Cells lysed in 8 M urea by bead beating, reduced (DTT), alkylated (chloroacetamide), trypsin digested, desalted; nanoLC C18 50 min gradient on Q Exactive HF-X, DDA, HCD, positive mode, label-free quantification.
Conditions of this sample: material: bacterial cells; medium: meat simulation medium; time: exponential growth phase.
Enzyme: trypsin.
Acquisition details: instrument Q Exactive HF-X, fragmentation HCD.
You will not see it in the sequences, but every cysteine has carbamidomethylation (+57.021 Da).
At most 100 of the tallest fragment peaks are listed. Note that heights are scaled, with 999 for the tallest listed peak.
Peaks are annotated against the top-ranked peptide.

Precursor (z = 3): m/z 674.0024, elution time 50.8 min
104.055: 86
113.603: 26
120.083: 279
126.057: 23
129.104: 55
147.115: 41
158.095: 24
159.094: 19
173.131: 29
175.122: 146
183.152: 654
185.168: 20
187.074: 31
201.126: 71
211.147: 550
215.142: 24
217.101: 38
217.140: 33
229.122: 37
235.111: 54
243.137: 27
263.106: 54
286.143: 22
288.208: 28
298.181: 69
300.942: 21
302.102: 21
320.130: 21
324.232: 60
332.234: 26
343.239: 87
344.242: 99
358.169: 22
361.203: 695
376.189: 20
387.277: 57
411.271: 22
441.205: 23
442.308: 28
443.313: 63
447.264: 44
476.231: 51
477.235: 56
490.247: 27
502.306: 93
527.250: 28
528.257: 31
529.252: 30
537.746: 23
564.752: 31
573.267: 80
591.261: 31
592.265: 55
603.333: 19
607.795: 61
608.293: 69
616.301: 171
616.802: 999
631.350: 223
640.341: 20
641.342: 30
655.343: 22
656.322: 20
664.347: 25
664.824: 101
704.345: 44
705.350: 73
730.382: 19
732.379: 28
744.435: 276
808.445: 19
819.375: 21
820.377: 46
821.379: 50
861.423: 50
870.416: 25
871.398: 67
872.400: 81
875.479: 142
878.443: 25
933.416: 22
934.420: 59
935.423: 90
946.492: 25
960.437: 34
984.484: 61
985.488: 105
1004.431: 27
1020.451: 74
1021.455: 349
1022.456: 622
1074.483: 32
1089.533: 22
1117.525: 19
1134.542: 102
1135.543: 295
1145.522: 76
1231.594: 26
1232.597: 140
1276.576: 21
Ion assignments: 175.122 = y1 +R, 288.208 = y2 +I, 387.277 = y3 +V, 502.306 = y4 +D, 631.350 = y5 +E, 744.435 = y6 +L, 875.479 = y7 +M, 730.382 = b7, 960.437 = b9 +N[Deamidated]D, 1074.483 = b10 +N, 537.746 = b10++, 1145.522 = b11 +A, 573.267 = b11++, 1276.576 = b12 +M, 158.095 = y1-NH3, 564.752 = b11-NH3++, 1117.525 = a11, 104.055 = M immonium
Top candidate: KADLNTSN[Deamidated]DNAMLEDVIR
Confidence: moderate, 75%
Also possible: KADLN[Deamidated]TSNDNAMLEDVIR, very low, 10%; KADLNTSNDN[Deamidated]AMLEDVIR, very low, 10%
Too few site-determining ions to place the modification firmly.